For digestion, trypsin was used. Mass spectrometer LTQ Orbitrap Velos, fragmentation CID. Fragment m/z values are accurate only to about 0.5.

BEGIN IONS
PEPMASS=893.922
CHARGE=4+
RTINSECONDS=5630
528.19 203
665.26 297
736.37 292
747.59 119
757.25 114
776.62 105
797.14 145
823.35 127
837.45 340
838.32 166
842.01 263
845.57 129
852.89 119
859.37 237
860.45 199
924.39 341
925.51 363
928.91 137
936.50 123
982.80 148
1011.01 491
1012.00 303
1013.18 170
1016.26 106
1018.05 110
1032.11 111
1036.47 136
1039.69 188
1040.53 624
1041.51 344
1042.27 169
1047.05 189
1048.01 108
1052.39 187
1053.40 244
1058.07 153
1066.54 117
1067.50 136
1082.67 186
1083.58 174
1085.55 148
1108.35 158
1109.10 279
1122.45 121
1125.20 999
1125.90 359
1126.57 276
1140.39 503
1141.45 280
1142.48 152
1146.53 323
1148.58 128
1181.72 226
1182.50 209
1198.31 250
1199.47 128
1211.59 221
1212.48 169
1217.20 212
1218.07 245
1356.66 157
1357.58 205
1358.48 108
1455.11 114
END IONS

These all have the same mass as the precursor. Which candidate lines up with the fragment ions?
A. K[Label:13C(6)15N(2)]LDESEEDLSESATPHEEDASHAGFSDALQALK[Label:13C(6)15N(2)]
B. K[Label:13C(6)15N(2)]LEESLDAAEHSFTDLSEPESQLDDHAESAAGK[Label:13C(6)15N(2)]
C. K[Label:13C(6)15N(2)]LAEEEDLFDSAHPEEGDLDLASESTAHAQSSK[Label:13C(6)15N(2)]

C, i.e. K[Label:13C(6)15N(2)]LAEEEDLFDSAHPEEGDLDLASESTAHAQSSK[Label:13C(6)15N(2)]. How many b and y ions does each candidate match? 10 for A, 4 for B and 29 for C.

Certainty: 99%
Matched peaks:
528.19: y5
665.26: y6
736.37: y7
747.59: b13++
823.35: b7
837.45: y8
838.32: y8 isotope
924.39: y9
936.50: b8
1011.01: b18++
1040.53: y20++
1053.40: y10
1066.54: b9-NH3
1067.50: b19++
1109.10: y21++
1122.45: y11-H2O
1125.20: b20++
1140.39: y11
1141.45: y11 isotope
1146.53: y32+++
1181.72: b21++
1198.31: b10
1199.47: b10 isotope
1211.59: y12
1212.48: y12 isotope
1217.20: b22++
1356.66: b12